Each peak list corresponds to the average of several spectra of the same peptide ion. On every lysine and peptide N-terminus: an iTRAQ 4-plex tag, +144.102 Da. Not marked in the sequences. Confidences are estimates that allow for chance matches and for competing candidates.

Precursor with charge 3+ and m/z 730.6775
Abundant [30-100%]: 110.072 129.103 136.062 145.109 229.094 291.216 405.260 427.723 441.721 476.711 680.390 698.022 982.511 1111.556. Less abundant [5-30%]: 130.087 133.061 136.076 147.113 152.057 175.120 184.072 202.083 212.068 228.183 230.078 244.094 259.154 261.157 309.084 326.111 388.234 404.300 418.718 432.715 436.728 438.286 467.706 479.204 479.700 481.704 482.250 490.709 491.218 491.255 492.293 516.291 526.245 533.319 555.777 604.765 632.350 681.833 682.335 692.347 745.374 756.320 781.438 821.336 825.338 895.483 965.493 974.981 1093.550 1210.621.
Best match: RS(ph)SSNSHVESNTFQNK
Estimated confidence: 70%
Competing matches: RSS(ph)SNSHVESNTFQNK, probability 15%; RSSS(ph)NSHVESNTFQNK, probability 10%
Identified fragments for the leading candidate:
| m/z | ion |
|---|---|
| 291.216 | y1 |
| 110.072 | immonium H |
| 405.260 | y2 |
| 441.721 | b7-H3PO4^2+ |
| 1111.556 | y8 |
| 698.022 | p-H3PO4^3+ |
| 145.109 | whole tag |
| 680.390 | y4 |
| 982.511 | y7 |
| 481.704 | b7-H2O^2+ |
| 490.709 | b7^2+ |
| 533.319 | y3 |
| 555.777 | b9-H3PO4^2+ |
| 516.291 | y3-NH3 |
| 781.438 | y5 |
| 745.374 | b6-H3PO4 |
| 184.072 | SN-H2O internal |
| 825.338 | b6-H2O |
| 895.483 | y6 |
| 202.083 | SN internal |
| 1093.550 | y8-H2O |
| 491.218 | b7^2+ isotope |
| 1210.621 | y9 |
| 491.255 | b8-H3PO4^2+ |
| 388.234 | y2-NH3 |
| 756.320 | b5 |
| 604.765 | b9^2+ |
| 965.493 | y7-NH3 |

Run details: Material from Plasmodium falciparum was analysed. Fragmentation was carried out by HCD.